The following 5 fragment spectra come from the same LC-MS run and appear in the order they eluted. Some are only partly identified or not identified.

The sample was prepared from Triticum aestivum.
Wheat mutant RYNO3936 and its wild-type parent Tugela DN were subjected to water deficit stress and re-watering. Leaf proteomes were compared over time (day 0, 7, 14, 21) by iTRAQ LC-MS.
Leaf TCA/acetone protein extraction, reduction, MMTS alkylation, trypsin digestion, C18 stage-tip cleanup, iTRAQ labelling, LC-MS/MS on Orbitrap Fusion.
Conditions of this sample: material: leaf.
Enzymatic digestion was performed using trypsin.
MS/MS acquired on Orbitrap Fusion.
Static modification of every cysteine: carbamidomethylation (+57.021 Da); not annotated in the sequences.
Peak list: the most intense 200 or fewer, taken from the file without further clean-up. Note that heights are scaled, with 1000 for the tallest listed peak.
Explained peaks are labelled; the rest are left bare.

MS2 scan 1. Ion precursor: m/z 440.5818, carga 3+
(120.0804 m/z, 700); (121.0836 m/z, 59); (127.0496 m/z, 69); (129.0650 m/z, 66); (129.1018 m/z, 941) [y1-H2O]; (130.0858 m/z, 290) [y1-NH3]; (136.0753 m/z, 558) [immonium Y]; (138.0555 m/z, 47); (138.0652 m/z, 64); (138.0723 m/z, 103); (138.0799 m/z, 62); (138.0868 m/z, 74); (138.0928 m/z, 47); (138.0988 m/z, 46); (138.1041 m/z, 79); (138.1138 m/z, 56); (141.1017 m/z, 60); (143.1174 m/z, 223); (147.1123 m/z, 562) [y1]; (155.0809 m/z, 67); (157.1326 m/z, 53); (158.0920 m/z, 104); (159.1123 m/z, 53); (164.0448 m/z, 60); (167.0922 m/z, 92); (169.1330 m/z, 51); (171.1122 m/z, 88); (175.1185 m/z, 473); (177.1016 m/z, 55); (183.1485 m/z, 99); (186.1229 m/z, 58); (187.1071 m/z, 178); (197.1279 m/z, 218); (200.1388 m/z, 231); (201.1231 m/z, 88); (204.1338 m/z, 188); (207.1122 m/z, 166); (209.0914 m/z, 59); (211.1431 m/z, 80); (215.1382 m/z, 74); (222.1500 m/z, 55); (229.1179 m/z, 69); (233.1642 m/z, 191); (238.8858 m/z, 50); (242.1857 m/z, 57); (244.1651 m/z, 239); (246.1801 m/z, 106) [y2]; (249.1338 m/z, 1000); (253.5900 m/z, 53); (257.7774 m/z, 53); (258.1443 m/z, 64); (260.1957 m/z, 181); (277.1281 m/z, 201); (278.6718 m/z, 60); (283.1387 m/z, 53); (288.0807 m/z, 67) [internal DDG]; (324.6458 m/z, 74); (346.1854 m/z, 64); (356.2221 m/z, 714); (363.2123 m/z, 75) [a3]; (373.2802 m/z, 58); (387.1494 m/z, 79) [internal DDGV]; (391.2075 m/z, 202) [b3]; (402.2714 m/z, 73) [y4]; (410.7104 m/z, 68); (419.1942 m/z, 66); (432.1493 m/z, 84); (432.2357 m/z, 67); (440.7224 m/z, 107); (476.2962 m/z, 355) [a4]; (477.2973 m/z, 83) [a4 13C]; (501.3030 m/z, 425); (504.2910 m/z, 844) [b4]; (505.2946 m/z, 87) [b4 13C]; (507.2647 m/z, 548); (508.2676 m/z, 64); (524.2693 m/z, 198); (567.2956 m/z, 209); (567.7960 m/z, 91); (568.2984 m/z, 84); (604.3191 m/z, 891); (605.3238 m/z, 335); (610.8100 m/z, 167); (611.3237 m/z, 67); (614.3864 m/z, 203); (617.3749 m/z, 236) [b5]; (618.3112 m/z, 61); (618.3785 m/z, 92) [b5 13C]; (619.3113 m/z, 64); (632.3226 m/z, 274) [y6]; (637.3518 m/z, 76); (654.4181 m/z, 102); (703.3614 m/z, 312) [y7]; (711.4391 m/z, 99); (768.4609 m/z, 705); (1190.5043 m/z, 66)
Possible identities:
- RYALLADDGVVK (probable, 95%)

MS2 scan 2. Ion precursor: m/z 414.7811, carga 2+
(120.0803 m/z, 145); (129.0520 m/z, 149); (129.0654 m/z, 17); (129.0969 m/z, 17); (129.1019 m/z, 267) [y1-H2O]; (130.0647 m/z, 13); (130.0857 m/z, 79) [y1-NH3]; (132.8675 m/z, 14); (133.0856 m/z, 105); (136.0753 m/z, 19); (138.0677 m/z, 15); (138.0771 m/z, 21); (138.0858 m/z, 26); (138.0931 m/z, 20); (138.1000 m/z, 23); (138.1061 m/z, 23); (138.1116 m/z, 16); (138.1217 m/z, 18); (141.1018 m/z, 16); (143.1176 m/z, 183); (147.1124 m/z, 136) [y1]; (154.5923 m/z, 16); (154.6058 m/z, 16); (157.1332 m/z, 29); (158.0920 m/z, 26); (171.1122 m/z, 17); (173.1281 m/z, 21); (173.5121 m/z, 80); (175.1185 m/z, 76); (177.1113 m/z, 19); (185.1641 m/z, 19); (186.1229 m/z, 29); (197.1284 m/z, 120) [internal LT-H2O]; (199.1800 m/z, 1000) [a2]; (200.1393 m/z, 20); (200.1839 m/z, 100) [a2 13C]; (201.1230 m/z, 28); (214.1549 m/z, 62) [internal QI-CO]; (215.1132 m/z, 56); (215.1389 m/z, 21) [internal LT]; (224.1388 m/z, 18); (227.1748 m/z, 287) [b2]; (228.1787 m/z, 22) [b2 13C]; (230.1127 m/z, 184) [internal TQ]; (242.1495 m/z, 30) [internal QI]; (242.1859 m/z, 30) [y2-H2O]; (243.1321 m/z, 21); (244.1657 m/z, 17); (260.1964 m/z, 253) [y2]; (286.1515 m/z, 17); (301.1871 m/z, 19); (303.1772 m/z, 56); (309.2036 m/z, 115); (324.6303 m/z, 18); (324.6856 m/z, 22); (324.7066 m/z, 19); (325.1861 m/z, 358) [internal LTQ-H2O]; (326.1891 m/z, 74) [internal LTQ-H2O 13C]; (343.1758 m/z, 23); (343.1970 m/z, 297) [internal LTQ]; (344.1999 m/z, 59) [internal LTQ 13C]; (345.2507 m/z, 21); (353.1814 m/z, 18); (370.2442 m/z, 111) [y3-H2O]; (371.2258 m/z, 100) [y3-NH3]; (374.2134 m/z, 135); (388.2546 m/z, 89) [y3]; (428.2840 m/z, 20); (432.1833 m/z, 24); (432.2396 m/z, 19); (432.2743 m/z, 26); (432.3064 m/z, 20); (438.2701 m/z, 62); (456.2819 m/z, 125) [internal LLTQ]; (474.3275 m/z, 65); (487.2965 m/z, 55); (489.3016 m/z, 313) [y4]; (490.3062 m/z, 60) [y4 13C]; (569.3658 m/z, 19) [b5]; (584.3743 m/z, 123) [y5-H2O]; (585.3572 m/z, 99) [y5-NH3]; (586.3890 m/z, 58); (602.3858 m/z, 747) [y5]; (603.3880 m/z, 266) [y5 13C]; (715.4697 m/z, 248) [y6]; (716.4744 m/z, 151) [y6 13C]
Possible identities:
- ILLTQIK (probable, 95%)

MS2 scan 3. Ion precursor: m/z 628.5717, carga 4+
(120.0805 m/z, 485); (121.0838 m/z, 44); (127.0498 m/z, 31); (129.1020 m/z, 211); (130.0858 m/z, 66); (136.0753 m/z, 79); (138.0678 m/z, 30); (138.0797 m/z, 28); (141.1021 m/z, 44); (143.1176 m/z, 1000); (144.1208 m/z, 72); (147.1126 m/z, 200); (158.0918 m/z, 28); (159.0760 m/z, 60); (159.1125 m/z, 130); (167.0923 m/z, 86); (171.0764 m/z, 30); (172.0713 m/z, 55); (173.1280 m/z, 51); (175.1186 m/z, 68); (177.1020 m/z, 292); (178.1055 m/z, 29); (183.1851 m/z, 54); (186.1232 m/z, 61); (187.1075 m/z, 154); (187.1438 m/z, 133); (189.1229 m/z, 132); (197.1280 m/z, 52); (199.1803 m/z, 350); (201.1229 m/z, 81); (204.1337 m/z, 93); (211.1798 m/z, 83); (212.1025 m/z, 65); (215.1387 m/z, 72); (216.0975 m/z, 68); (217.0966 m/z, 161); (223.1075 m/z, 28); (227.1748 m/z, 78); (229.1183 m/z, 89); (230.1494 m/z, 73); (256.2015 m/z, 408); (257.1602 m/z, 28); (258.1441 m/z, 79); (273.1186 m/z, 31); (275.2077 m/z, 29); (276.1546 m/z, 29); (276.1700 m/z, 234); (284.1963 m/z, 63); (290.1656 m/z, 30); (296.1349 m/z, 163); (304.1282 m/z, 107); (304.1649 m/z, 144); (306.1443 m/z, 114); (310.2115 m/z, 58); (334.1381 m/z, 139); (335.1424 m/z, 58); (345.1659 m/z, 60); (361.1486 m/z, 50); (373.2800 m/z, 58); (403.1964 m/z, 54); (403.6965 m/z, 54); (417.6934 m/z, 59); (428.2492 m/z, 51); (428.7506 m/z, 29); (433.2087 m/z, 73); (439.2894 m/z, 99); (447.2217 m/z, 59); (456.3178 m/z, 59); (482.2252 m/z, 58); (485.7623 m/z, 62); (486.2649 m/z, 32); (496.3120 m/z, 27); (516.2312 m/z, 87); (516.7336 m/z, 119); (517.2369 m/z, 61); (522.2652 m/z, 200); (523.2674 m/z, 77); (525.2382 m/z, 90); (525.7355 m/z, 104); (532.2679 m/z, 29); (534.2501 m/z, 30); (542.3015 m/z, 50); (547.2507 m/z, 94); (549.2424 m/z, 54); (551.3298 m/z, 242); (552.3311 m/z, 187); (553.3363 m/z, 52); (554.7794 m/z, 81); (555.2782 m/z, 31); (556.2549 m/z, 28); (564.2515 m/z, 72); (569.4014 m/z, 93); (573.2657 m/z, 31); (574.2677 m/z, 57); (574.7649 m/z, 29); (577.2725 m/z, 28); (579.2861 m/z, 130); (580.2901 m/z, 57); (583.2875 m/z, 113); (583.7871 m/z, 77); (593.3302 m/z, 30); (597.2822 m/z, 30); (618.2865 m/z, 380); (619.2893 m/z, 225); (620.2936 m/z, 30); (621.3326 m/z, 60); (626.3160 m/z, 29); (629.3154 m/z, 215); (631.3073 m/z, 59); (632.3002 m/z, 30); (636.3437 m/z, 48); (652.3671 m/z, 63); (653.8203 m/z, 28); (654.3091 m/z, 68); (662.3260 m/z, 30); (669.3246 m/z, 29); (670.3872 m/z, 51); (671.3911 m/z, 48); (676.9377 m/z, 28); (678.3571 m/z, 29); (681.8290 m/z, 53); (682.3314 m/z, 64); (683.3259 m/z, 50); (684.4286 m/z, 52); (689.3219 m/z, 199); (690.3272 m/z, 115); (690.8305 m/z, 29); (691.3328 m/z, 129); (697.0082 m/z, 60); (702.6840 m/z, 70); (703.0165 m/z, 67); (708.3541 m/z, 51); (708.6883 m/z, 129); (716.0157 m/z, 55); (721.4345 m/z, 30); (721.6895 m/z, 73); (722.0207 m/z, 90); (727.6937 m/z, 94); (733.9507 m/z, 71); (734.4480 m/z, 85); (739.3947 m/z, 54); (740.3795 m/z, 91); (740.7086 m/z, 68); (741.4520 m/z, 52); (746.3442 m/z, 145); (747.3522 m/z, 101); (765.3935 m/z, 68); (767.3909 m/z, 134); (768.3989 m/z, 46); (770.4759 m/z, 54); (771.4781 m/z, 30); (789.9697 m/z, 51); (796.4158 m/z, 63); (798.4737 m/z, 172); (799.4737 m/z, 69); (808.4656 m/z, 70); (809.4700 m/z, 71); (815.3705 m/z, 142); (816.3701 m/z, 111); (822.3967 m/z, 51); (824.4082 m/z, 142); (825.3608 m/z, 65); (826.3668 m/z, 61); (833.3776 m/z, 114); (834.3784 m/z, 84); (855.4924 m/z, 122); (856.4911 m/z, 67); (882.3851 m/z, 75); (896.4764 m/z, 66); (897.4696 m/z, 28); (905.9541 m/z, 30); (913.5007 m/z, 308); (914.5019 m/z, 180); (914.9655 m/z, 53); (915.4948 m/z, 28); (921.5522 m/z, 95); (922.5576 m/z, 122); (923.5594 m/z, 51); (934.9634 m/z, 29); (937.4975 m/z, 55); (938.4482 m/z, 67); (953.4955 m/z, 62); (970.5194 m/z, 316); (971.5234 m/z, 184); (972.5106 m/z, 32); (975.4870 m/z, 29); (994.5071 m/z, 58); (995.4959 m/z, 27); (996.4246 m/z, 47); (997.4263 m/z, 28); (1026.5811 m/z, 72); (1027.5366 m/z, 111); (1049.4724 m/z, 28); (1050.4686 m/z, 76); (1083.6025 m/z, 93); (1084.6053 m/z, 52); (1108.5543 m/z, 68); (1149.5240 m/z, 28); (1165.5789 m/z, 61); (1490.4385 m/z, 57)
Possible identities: unidentified

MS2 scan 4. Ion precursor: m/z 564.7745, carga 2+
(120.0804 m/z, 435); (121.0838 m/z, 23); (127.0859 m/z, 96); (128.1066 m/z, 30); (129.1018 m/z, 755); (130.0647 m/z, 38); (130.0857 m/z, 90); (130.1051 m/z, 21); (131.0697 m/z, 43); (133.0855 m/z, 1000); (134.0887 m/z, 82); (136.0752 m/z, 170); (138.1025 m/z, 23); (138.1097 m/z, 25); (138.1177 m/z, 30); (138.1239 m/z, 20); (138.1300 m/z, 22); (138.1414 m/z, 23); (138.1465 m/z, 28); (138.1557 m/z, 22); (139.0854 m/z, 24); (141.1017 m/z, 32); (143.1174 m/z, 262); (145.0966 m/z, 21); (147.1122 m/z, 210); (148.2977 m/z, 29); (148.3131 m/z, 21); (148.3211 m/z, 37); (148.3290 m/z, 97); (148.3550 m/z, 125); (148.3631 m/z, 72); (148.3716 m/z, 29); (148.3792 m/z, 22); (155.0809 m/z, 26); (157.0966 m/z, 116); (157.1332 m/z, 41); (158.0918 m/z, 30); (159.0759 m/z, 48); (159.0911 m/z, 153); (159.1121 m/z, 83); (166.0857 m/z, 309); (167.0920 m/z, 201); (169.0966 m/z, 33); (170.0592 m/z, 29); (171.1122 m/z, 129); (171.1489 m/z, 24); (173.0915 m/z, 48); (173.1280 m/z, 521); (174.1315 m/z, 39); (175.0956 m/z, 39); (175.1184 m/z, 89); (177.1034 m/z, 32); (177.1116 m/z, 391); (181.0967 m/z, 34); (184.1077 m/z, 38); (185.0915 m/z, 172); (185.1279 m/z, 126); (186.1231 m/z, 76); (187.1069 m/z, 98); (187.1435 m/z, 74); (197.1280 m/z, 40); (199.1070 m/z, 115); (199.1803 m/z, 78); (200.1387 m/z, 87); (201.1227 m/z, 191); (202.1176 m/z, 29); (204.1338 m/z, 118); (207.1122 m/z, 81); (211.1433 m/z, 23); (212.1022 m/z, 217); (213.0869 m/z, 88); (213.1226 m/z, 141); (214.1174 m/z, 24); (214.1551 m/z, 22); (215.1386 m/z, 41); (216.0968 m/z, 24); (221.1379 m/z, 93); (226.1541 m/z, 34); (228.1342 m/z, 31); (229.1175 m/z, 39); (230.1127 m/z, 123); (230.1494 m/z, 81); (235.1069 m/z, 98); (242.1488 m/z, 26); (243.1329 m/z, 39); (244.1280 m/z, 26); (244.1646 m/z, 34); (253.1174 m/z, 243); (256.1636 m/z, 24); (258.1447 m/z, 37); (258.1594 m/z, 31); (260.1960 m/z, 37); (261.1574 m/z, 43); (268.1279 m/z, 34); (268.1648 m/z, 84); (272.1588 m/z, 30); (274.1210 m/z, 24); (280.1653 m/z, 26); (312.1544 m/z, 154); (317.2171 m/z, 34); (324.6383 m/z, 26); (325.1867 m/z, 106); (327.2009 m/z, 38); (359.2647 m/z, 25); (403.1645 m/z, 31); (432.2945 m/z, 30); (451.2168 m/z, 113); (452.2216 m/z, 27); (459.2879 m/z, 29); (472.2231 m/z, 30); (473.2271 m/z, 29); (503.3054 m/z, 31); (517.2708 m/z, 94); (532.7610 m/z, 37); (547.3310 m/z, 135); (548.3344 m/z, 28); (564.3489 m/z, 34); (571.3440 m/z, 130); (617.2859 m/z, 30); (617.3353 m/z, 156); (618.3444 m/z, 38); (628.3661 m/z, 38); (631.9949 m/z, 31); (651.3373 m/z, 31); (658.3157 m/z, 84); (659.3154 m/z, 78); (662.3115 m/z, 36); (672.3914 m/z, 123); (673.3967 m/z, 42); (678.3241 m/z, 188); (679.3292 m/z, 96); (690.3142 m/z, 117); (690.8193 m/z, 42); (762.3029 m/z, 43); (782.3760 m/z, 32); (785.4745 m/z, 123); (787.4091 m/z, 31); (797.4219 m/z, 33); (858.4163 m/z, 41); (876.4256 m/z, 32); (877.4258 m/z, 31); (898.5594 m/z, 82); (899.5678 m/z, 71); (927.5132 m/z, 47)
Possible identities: unidentified

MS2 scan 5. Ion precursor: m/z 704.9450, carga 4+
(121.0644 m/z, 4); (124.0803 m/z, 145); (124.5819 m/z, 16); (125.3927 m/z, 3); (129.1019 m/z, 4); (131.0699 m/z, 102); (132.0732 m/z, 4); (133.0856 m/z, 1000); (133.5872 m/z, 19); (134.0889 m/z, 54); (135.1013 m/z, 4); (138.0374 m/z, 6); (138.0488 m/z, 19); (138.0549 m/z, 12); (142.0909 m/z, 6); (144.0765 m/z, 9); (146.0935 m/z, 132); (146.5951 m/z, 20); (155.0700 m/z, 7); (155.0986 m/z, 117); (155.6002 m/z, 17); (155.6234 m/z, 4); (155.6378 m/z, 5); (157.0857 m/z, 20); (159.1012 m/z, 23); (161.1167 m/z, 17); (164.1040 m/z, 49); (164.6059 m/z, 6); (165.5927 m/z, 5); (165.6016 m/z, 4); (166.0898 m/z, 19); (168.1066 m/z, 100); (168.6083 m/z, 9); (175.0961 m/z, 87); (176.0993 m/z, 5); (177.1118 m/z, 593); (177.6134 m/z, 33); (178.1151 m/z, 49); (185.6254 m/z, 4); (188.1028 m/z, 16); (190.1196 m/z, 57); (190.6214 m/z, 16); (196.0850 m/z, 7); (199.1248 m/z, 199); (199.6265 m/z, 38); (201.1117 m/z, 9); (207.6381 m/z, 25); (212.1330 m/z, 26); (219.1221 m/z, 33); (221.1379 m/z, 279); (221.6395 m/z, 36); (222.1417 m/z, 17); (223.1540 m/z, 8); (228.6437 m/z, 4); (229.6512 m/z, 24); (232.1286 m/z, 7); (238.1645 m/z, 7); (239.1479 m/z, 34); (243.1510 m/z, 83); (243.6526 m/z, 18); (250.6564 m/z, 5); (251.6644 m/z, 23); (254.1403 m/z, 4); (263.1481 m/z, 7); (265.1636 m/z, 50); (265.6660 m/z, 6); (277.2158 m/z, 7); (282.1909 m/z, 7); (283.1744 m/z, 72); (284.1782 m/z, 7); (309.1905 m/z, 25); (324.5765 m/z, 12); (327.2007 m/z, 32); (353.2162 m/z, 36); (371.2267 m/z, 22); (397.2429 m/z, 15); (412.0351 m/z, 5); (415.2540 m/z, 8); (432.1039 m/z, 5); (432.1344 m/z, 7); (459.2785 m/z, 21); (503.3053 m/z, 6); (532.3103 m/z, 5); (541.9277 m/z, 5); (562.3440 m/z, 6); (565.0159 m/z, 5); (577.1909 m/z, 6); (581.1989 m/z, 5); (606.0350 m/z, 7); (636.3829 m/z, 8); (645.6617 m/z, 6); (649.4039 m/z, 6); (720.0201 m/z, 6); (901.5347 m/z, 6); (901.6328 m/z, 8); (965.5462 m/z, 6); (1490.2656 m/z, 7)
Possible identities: unidentified